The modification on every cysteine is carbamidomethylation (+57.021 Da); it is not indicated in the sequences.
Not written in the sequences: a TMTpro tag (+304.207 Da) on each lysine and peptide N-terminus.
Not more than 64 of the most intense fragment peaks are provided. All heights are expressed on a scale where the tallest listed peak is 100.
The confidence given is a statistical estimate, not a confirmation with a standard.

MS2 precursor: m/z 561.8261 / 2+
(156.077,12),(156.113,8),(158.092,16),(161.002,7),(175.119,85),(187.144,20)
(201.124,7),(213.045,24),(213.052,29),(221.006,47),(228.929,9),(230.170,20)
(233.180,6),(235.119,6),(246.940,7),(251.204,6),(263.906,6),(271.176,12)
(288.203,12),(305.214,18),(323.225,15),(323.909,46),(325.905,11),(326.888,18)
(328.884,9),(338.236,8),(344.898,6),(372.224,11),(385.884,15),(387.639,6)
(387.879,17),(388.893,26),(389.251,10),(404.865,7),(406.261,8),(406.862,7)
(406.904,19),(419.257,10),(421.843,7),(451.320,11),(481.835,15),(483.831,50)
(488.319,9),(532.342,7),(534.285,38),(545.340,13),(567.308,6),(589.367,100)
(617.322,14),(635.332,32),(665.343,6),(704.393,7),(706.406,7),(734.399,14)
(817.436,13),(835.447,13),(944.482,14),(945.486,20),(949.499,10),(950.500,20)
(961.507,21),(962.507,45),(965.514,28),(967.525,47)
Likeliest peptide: NDTVTIR, probability 99%
Theoretical neutral mass: 1121.6365 Da | Intensity explained: 36% | Measured neutral mass: 1121.638 Da | Order taken from the database: none
Annotated peaks:
mz,ion
158.092,y1-NH3
175.119,y1
271.176,y2-NH3
288.203,y2
305.214,cleaved tag
372.224,y3-NH3
389.251,y3
419.257,b1
488.319,y4
534.285,b2
589.367,y5
617.322,b3-H2O
635.332,b3
704.393,y6
706.406,a4
734.399,b4
817.436,b5-H2O
835.447,b5

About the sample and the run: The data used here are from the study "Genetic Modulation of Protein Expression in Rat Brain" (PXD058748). The sample comes from Rattus norvegicus. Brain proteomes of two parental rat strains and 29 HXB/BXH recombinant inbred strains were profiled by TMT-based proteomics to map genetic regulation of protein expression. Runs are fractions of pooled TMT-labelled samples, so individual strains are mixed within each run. Conditions of this sample: material: whole brain. Digest: trypsin. Mass spectrometer: Orbitrap Fusion. Fragmentation method: HCD.